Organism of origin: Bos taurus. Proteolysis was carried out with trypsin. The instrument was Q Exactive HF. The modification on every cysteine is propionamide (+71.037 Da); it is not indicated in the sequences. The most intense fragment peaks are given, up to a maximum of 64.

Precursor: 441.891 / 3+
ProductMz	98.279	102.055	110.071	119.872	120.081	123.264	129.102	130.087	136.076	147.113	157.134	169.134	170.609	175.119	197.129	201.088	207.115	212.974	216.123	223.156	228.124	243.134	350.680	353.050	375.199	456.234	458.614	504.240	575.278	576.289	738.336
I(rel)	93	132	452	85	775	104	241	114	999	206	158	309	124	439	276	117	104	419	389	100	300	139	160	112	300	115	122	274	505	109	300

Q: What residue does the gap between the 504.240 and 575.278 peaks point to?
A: Observed 71.038, residue mass 71.037, matched to alanine (A).

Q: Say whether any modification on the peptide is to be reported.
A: No modifications to list.

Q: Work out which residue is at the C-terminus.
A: Arginine, R.

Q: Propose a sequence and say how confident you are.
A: ELFPVYAEAER
Chance of being right: 99%

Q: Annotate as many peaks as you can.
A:
102.055	a1
120.081	immonium F
136.076	immonium Y
169.134	internal-PV-28
175.119	y1
197.129	internal-PV
201.088	internal-AE
243.134	b2
375.199	y3
504.240	y4
575.278	y5
738.336	y6

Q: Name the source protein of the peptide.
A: 2-amino-3-carboxymuconate-6-semialdehyde decarboxylase (ACMSD, Q0II68), residues 156 to 166.

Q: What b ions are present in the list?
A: b2.

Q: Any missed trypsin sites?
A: No, none.

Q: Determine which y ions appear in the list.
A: y1, y3, y4, y5 and y6.